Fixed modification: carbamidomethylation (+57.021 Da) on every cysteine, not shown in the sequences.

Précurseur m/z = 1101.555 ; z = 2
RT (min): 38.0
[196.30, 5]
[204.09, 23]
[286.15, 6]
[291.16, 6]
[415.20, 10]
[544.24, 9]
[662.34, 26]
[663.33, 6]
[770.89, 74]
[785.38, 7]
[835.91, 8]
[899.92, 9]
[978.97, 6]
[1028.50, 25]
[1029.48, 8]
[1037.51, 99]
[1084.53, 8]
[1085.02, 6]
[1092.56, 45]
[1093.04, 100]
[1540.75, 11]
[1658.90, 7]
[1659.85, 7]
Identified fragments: 662.34 (y6) | 1658.90 (y15) | 286.15 (b2 +RE) | 415.20 (b3 +E) | 544.24 (b4 +E) | 785.38 (b6 +IQ) | 1540.75 (b13) | 770.89 (b13++) | 899.92 (b15++ +EE) | 1028.50 (b18++ +SVA) | 1092.56 (precursor-H2O++) | 1093.04 (precursor-NH3++)
Candidate: REEEIQGSLQRVDEESVAK [fairly confident]
Modified residues: none
Chemical formula: C90H152N28O36
Calculated monoisotopic mass: 2201.0924 Da
Bonds covered: 7 of 18
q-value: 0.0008
Source protein: Myosin motor domain-containing protein (DPMN_026642, A0A9D4RDQ0)
Protein positions: 981-999
Species: Dreissena polymorpha

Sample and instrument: Sample from Dreissena polymorpha. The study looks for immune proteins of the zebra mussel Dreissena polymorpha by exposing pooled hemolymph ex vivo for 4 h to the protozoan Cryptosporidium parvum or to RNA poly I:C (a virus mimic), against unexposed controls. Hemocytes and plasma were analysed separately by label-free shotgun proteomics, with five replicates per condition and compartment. Protease for the digest: trypsin. Measurements were performed with Q Exactive HF as the instrument.